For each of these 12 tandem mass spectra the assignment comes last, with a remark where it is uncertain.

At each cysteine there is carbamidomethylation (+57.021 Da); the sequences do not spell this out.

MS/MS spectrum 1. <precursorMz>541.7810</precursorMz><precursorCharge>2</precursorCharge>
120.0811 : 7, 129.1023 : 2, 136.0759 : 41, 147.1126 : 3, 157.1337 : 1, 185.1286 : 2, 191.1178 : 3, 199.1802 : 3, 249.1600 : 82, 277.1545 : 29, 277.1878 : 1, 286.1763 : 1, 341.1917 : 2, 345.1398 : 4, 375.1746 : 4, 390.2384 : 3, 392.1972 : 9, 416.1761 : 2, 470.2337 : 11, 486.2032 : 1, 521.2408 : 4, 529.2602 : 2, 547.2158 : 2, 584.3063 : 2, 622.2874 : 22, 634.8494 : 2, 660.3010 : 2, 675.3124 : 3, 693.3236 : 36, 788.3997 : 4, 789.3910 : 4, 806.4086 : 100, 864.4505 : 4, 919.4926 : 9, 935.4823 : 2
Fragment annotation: 147.11 [y1 +K], 392.20 [y3 +NM], 521.24 [y4 +E], 622.29 [y5 +T], 693.32 [y6 +A], 806.41 [y7 +L], 919.49 [y8 +I], 277.15 [b2 +YI], 390.24 [b3 +L], 129.10 [y1-H2O], 375.17 [y3-NH3], 675.31 [y6-H2O], 788.40 [y7-H2O], 789.39 [y7-NH3], 249.16 [a2], 157.13 [int(LA-CO)], 185.13 [int(LA)], 286.18 [int(LAT)], 345.14 [int(TEN)], 416.18 [int(ATEN)], 136.08 [imm Y]
Top candidate: YILATENMK (prob. 99%)

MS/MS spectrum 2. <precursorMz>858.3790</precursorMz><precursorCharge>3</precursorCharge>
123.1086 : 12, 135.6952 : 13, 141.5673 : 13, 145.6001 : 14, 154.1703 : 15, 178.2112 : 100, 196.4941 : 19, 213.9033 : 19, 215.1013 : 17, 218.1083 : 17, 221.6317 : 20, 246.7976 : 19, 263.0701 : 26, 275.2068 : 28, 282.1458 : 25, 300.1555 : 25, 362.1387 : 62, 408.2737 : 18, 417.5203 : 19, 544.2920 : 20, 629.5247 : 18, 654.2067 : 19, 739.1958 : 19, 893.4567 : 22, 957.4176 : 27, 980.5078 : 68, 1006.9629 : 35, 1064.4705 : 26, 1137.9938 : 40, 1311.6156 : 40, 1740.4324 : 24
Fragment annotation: 275.21 [y2 +KK], 893.46 [y9], 980.51 [y10 +S], 1311.62 [y13 +EMA], 300.16 [b3 +(+42.01)-ASV], 282.15 [b3-H2O], 362.14 [int(VM(+15.99)D)]
Top candidate: (+42.01)-ASVM(+15.99)DVDEEEVEMASSSSGKGDKK (prob. 55%)

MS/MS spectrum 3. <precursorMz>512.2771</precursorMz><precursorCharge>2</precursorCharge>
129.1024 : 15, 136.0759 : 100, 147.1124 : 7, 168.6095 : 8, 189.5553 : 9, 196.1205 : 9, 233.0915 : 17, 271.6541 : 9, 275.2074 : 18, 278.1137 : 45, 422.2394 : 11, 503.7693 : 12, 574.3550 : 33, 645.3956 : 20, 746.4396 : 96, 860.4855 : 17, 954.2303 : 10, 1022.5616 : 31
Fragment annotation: 147.11 [y1 +K], 275.21 [y2 +K], 574.36 [y5 +LAD], 645.40 [y6 +A], 746.44 [y7 +T], 860.49 [y8 +N], 278.11 [b2 +YN], 129.10 [y1-H2O], 136.08 [imm Y]
Top candidate: YNTALADKK (prob. 99%)

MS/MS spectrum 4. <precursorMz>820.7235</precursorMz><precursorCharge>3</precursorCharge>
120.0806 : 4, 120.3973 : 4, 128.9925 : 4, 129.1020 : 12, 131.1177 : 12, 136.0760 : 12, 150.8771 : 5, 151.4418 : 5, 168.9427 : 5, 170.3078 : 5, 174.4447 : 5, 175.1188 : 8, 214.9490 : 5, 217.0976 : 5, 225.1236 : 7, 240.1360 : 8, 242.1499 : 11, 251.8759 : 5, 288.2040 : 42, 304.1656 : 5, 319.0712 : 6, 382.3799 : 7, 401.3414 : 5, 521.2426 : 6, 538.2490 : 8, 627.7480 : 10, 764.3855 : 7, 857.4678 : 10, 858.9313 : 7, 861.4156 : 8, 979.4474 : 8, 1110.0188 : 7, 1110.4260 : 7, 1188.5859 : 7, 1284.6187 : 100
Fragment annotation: 175.12 [y1 +R], 304.17 [y2 +E], 764.39 [y6], 1284.62 [y10], 1110.02 [y19++], 242.15 [b2 +LQ], 225.12 [b2-NH3], 521.24 [int(PFFE)], 120.08 [imm F]
Top candidate: LQEATSDSSEKPFFEIFAEER (prob. 90%)

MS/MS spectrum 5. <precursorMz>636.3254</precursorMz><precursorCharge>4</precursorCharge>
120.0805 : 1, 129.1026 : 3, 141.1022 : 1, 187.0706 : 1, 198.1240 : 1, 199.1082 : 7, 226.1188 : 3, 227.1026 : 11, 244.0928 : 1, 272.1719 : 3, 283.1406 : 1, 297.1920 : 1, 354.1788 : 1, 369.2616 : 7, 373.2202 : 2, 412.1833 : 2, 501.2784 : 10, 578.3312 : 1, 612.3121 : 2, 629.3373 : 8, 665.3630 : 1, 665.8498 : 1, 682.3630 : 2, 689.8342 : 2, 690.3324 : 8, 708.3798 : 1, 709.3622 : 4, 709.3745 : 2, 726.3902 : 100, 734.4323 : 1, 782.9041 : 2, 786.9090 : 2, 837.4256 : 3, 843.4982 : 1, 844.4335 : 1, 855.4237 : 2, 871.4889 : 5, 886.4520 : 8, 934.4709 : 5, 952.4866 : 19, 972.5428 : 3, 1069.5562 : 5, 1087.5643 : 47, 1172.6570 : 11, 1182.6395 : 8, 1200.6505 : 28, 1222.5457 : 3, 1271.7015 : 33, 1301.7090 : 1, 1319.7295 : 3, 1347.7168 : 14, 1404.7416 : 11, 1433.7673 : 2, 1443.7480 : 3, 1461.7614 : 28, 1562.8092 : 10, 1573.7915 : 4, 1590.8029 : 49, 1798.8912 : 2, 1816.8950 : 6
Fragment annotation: 272.17 [y2 +PR], 373.22 [y3 +T], 501.28 [y4 +Q], 629.34 [y5 +Q], 726.39 [y6 +P], 952.49 [y8 +PE], 369.26 [b3 +VLR], 734.43 [b8], 871.49 [b9 +H], 972.54 [b10 +T], 1087.56 [b11 +D], 1200.65 [b12 +I], 1347.72 [b13 +F], 1404.74 [b14 +G], 1461.76 [b15 +G], 1590.80 [b16 +E], 844.43 [b17++ +P], 1816.90 [b18 +E], 612.31 [y5-NH3], 708.38 [y6-H2O], 709.36 [y6-NH3], 837.43 [y7-H2O], 934.47 [y8-H2O], 1069.56 [b11-H2O], 1182.64 [b12-H2O], 665.36 [b13-H2O++], 665.85 [b13-NH3++], 1443.75 [b15-H2O], 1573.79 [b16-NH3], 1798.89 [b18-H2O], 843.50 [a9], 1172.66 [a12], 1319.73 [a13], 1433.77 [a15], 1562.81 [a16], 187.07 [int(GE)], 198.12 [int(PQ-CO)], 199.11 [int(TP)], 226.12 [int(PQ)], 227.10 [int(EP)], 244.09 [int(GGE)], 354.18 [int(PQQ)], 120.08 [imm F]
Top candidate: VLRPPGGGHTDIFGGEPEPQQTPR (prob. 99%)

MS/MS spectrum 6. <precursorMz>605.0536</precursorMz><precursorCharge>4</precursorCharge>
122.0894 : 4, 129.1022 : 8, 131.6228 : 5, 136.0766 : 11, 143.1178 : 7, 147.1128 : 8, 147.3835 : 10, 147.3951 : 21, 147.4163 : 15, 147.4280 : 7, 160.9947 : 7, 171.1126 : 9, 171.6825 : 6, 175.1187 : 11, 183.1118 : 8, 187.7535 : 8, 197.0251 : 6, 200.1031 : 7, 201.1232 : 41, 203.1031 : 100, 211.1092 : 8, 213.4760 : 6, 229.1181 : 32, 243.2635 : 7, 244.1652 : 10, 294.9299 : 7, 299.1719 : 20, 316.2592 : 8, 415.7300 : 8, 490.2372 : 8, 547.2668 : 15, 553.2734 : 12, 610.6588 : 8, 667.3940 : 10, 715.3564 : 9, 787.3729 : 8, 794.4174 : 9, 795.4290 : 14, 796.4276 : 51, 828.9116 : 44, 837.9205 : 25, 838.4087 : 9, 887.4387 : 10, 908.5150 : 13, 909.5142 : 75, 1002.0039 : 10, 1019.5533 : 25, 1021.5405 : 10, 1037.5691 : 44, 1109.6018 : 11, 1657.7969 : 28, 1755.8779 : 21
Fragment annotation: 203.10 [y2 +PS], 229.12 [b2 +EV], 787.37 [b13++], 837.92 [b14++ +T], 887.44 [b15++ +V], 211.11 [b2-H2O], 715.36 [b6-NH3], 1657.80 [b14-NH3], 828.91 [b14-H2O++], 1755.88 [b15-H2O], 201.12 [a2]
Top candidate: EVVEFKPHPQHMNTVVEVNPS (prob. 90%)

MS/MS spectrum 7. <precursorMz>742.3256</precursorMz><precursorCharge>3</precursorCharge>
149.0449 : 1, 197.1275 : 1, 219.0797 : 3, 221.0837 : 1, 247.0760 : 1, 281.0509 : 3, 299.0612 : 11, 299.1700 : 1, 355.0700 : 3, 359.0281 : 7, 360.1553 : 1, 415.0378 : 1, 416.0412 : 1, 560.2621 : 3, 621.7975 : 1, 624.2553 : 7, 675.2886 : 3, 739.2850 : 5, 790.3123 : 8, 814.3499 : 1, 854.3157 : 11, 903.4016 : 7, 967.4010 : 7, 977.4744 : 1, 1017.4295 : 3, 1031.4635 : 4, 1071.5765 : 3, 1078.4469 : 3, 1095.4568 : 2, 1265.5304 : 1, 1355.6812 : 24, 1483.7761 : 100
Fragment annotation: 624.26 [y6], 739.29 [y7 +D], 854.32 [y8 +D], 967.40 [y9 +I], 1095.46 [y10 +Q], 247.08 [b2 +DM], 1017.43 [b9], 560.26 [y6-CH4SO], 675.29 [y7-CH4SO], 790.31 [y8-CH4SO], 903.40 [y9-CH4SO], 1031.46 [y10-CH4SO], 1078.45 [y10-NH3], 814.35 [b7-H2O], 219.08 [a2]
Top candidate: DMQQETVQGLQIDDGGGM(+15.99)MR (prob. 50%); else DMQQETVQGLQIDDGGGMM(+15.99)R (prob. 40%)
The site of the modification is ambiguous.

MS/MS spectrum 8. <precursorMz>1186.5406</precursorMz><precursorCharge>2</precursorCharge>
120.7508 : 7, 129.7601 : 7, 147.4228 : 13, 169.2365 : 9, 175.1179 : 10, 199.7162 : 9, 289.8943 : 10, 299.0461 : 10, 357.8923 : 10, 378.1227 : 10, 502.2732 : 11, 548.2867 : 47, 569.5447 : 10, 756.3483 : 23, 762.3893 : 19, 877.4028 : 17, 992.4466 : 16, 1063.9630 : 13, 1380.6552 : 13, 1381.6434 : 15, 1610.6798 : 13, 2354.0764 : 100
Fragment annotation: 175.12 [y1 +R], 548.29 [y4 +EML], 762.39 [y6 +VD], 877.40 [y7 +D], 992.45 [y8 +D], 756.35 [y12++], 1380.66 [b12], 1610.68 [b14 +DD]
Top candidate: ELLTTMGDRFTDDDVDEMLR (prob. 90%)

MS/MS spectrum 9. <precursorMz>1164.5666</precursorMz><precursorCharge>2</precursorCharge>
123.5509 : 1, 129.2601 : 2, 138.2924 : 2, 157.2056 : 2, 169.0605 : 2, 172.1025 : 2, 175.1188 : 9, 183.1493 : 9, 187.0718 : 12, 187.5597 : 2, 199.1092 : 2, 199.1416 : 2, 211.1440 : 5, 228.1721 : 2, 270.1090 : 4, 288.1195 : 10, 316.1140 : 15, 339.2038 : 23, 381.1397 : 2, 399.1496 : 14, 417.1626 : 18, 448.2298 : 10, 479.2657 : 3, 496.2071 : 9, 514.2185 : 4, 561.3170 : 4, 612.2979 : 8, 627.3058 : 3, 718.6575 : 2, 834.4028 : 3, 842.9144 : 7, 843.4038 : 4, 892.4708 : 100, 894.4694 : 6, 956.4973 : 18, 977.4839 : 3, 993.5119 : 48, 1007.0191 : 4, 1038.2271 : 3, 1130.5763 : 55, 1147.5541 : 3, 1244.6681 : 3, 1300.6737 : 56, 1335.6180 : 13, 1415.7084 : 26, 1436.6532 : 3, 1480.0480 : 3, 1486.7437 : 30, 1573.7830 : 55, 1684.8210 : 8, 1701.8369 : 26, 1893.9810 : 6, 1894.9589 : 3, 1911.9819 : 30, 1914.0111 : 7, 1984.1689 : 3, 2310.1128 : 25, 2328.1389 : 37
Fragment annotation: 175.12 [y1 +R], 448.23 [y3 +SW], 561.32 [y4 +L], 892.47 [y7 +PAY], 993.51 [y8 +T], 1130.58 [y9 +H], 1300.67 [y11 +GL], 1415.71 [y12 +D], 1486.74 [y13 +A], 1573.78 [y14 +S], 1701.84 [y15 +Q], 1911.98 [y17 +PI], 956.50 [y17++], 1007.02 [y18++ +T], 187.07 [b2 +(+42.01)-SG], 316.11 [b3 +E], 417.16 [b4 +T], 514.22 [b5 +P], 627.31 [b6 +I], 1335.62 [b13], 1436.65 [b14 +T], 1684.82 [y15-NH3], 842.91 [y15-NH3++], 1893.98 [y17-H2O], 1894.96 [y17-NH3], 169.06 [b2-H2O], 399.15 [b4-H2O], 496.21 [b5-H2O], 288.12 [a3], 2328.14 [prec], 183.15 [int(PI-CO)], 199.11 [int(TP)], 211.14 [int(PI)], 339.20 [int(PIQ)], 612.30 [int(PIQSAD)]
Top candidate: (+42.01)-SGETPIQSADGLHTPAYLSWR (prob. 99%)

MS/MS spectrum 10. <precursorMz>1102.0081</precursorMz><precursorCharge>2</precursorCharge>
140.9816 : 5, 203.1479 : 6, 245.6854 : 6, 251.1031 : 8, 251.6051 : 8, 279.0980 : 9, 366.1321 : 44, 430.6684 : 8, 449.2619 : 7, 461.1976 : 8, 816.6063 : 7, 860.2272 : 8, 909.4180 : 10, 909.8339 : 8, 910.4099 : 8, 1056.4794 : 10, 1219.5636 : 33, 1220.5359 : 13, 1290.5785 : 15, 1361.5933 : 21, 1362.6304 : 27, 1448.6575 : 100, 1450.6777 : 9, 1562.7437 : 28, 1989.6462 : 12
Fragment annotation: 909.42 [y7], 1056.48 [y8 +F], 1219.56 [y9 +Y], 1290.58 [y10 +A], 1448.66 [y12 +SA], 251.10 [b2 +SY], 366.13 [b3 +D], 279.10 [int(YD)]
Top candidate: SYDYLLSAAYFNNYQTNR (prob. 90%)

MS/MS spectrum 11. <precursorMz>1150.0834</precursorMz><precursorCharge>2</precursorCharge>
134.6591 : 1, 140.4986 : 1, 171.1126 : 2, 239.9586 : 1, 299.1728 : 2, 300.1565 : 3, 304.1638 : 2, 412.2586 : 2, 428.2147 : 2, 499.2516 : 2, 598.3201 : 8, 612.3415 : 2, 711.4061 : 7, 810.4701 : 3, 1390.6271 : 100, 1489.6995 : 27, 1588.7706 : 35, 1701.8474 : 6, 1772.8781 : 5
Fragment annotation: 304.16 [y2 +ER], 1390.63 [y13], 1489.70 [y14 +V], 1588.77 [y15 +V], 1701.85 [y16 +I], 1772.88 [y17 +A], 171.11 [b2 +VA], 300.16 [b3 +E], 598.32 [b6 +VQA], 711.41 [b7 +I], 810.47 [b8 +V], 299.17 [int(VQA)], 412.26 [int(VQAI)], 428.21 [int(AEVQ)]
Top candidate: VAEVQAIVVPCGITASSSPEER (prob. 90%)

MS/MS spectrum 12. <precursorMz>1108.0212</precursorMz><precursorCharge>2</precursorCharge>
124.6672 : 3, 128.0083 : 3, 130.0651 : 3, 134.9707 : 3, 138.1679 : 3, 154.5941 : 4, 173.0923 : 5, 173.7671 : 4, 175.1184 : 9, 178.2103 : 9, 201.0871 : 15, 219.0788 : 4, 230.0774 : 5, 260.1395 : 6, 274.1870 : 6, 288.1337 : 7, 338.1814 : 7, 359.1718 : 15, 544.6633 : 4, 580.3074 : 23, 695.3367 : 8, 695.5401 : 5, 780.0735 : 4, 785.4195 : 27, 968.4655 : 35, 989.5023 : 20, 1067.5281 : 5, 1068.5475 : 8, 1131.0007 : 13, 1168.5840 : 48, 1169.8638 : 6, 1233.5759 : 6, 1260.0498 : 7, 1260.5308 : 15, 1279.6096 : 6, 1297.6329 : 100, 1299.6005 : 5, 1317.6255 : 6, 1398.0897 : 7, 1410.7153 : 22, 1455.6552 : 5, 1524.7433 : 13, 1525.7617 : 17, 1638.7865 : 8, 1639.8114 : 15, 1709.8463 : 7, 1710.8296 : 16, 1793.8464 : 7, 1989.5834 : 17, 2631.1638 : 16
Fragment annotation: 175.12 [y1 +R], 338.18 [y2 +Y], 580.31 [y4 +EI], 695.34 [y5 +D], 968.47 [y8 +SSV], 1067.53 [y9 +V], 1168.58 [y10 +T], 1297.63 [y11 +E], 1410.72 [y12 +I], 1524.74 [y13 +N], 1638.79 [y14 +N], 1709.85 [y15 +A], 288.13 [b2 +TW], 359.17 [b3 +A], 1279.61 [y11-H2O], 260.14 [a2], 219.08 [int(AM(+15.99))]
Top candidate: TWAM(+15.99)ANNIETVSSVDEIYR (prob. 99%)

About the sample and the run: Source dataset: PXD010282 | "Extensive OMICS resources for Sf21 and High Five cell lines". The study's record names Spodoptera frugiperda and Trichoplusia ni. Proteins were subjected to digestion with trypsin. Note that fragments of known charge are reported as if singly charged.